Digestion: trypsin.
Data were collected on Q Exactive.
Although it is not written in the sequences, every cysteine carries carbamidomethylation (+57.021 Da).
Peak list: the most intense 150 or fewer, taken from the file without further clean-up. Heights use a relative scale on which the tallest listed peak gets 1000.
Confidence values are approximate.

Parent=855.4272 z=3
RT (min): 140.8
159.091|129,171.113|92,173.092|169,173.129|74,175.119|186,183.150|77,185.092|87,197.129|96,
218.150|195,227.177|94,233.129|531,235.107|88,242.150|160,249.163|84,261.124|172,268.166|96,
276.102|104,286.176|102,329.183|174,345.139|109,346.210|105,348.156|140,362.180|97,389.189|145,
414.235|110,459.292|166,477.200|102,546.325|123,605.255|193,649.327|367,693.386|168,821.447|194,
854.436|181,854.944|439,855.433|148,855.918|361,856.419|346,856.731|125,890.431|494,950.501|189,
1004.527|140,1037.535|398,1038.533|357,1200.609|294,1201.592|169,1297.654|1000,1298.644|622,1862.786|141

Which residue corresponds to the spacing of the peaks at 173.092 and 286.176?
That is a gap of 113.084, so it matches leucine or isoleucine (L/I) (residue mass 113.084).

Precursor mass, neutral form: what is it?
2563.260 Da, obtained as 3 × (m/z − 1.00728).

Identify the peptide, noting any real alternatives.
TAIQM[+15.9949]LTDLYTPYSEQFSLQAK
Est. probability: 0.99

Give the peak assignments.
173.09 = b2; 218.15 = y2; 233.13 = internal PY-CO; 235.11 = internal FS; 242.15 = internal IQ; 261.12 = internal PY; 268.17 = b3-H2O; 276.10 = internal QM[+15.9949]; 286.18 = b3; 329.18 = y3-NH3; 345.14 = internal SEQ; 346.21 = y3; 348.16 = internal PYS; 414.24 = b4; 459.29 = y4; 477.20 = internal M[+15.9949]LTD; 546.33 = y5; 605.26 = internal PYSEQ; 649.33 = y11++; 693.39 = y6; 821.45 = y7; 890.43 = b8; 950.50 = y8; 1037.54 = y9; 1038.53 = y9 13C; 1200.61 = y10; 1297.65 = y11

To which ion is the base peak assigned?
m/z 1297.654 = y11; the last 11 residues (PYSEQFSLQAK), charge 1+.

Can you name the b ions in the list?
b2, b3, b4 and b8.